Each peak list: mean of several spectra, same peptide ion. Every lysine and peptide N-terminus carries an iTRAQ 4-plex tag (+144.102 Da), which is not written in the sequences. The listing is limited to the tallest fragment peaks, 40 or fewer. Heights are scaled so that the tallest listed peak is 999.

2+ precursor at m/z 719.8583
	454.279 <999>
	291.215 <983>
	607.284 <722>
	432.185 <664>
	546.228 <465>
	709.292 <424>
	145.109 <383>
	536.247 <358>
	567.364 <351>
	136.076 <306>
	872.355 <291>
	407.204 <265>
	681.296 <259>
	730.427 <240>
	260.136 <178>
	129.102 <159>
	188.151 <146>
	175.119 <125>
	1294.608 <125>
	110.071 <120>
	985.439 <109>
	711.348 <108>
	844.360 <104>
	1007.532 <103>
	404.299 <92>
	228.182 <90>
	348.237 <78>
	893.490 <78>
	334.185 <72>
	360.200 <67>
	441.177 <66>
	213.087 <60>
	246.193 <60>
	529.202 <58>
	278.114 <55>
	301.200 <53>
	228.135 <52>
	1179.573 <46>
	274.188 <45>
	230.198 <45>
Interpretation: DGDNYYIYK (confidence 0.99)
Calculated monoisotopic mass: 1437.7020 Da; Explained intensity: 70%; Bonds covered: 7 of 8
Peak labels: y2 454.279; y1 291.215; b3 432.185; b4 546.228; b5 709.292; cleaved tag 145.109; y3 567.364; imm. Y 136.076; b6 872.355; a5 681.296; y4 730.427; b1 260.136; b7 985.439; precursor-NH3²⁺ 711.348; a6 844.360; y6 1007.532; y5 893.490; int. NYY 441.177; b4-NH3 529.202; int. NY 278.114; y8 1179.573; y1-NH3 274.188

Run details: The analysed material came from Plasmodium falciparum. Fragmentation by HCD.